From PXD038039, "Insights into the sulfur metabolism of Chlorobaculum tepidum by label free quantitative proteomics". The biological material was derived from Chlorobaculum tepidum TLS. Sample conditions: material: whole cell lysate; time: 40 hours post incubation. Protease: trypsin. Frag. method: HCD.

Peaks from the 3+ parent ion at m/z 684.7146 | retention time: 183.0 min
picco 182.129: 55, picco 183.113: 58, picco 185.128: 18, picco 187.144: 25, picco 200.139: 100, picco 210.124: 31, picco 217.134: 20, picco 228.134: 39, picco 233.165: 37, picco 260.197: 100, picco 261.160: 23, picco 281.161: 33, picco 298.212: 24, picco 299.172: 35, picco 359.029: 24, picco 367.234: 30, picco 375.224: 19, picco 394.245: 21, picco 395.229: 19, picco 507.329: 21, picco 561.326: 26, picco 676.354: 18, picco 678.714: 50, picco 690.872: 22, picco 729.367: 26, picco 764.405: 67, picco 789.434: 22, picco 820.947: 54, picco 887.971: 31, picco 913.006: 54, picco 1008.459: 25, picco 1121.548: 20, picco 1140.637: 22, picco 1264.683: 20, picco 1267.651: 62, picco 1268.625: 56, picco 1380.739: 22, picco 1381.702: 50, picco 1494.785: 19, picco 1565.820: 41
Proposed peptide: no confident match